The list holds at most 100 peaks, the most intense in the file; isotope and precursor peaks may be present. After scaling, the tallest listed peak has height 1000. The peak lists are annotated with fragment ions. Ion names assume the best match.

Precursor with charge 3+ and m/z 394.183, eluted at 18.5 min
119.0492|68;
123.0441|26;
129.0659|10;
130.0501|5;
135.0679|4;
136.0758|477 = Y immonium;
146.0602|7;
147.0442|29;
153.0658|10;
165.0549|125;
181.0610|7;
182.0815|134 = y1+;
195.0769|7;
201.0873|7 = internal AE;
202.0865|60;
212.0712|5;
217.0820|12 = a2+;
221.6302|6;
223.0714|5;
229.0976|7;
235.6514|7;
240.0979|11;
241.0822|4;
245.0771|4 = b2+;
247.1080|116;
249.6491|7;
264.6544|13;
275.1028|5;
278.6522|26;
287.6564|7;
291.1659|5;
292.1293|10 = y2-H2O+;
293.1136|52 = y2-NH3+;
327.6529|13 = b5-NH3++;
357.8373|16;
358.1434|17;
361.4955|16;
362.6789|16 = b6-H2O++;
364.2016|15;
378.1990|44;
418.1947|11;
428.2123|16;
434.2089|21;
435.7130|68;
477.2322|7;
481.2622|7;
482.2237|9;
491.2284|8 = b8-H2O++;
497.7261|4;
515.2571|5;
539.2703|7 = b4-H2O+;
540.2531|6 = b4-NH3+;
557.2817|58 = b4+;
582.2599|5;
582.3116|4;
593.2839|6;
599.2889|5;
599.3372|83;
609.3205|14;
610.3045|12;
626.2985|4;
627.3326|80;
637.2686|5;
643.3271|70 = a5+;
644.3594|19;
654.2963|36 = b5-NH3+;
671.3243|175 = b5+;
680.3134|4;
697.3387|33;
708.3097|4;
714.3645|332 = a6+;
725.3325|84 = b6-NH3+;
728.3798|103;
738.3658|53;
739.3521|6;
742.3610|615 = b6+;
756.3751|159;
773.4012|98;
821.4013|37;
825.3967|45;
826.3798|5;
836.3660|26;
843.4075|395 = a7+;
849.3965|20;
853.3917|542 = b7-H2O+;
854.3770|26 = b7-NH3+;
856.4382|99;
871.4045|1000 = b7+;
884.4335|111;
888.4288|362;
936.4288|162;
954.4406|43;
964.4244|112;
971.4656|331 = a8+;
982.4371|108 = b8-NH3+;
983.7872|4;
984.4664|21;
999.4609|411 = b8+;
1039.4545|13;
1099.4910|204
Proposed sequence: DERRNAEQY
Est. probability: 99%
Close rivals: none
Elemental formula: C47H73N17O19; Calculated monoisotopic mass: 1179.5269 Da; Share of listed intensity explained: 64%; Backbone bonds with an ion: 6 of 8; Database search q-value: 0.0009; Species: Homo sapiens; Precursor neutral mass: 1179.527 Da; Residues the ladder does not order: D1-E2

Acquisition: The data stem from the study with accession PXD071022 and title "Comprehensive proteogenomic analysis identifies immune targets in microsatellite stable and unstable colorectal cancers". Biological source: Homo sapiens. Recorded for this sample: material: primary tumor tissue (large intestine); clinical group: colorectal adenocarcinoma; extract: HLA class I peptides (W6/32 immunoprecipitation). Undigested sample; no protease applied. The mass spectrometer used for acquisition was Orbitrap Ascend.